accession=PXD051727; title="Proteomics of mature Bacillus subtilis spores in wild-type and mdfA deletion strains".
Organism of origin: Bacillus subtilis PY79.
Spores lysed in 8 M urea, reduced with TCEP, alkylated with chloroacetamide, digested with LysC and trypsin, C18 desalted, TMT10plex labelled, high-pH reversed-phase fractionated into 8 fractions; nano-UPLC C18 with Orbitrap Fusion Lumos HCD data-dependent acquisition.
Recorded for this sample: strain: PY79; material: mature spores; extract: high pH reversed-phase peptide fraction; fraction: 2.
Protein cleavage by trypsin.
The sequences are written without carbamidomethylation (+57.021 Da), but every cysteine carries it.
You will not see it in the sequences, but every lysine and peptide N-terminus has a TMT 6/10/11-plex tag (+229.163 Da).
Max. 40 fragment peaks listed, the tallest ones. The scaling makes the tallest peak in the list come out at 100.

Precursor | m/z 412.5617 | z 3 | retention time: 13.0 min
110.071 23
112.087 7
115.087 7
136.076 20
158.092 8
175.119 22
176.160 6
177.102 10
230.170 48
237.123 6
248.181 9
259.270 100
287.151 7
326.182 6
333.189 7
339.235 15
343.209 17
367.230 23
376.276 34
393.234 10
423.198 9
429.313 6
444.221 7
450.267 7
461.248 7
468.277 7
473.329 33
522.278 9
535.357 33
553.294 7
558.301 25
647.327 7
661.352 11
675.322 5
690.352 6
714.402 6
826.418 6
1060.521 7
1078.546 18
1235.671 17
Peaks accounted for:
175.119: y1 +R
333.189: y3 +TG
461.248: y4 +Q
558.301: y5 +P
714.402: y6 +R
393.234: b1 +Y
522.278: b2 +E
158.092: y1-NH3
444.221: y4-NH3
826.418: y7-NH3
661.352: b3-NH3
1235.671: p
112.087: immonium R-NH3
136.076: immonium Y
230.170: intact tag
Possible sequences:
#1 YERPQTGR: 0.99
Molecular formula: C50[13C]4H87N16[15N]O16 | Theoretical neutral mass: 1234.6621 Da | Matched intensity: 34% | Residues the ladder does not order: T6-G7